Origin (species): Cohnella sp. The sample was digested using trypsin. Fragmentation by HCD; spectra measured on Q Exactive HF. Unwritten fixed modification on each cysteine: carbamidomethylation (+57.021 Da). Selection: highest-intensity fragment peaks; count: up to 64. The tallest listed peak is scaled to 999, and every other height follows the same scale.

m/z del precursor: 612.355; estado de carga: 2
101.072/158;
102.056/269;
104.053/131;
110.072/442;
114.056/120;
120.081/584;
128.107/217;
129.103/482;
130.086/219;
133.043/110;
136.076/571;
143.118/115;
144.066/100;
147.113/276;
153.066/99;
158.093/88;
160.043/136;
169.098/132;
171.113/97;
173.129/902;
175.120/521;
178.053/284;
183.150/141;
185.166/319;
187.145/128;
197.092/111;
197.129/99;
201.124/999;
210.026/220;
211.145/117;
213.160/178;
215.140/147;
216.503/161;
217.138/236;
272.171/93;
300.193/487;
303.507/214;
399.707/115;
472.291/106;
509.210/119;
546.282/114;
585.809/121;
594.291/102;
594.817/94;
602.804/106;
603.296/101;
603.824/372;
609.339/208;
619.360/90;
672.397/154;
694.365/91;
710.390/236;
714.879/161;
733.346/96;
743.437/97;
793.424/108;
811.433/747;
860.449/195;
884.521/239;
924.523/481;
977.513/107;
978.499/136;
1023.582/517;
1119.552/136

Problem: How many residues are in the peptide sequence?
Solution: It contains 11 residues.

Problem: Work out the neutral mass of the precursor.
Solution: M = (m/z − 1.00728) × 2 = 1222.695 Da.

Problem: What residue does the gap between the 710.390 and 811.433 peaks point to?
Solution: Peak-to-peak difference 101.043; matches threonine (T), residue mass 101.048.

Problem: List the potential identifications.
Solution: TVVITTGTYLR (confidence 99%)

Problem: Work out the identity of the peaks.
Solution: 175.120 (y1) | 609.339 (y5) | 710.390 (y6) | 811.433 (y7) | 924.523 (y8) | 1023.582 (y9) | 201.124 (b2) | 300.193 (b3) | 672.397 (b7) | 158.093 (y1-NH3) | 793.424 (y7-H2O) | 173.129 (a2) | 185.166 (int. VI-CO) | 187.145 (int. IT-CO) | 197.129 (int. IT-H2O) | 213.160 (int. VI) | 215.140 (int. IT) | 136.076 (Y immonium)

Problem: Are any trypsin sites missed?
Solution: No missed cleavages.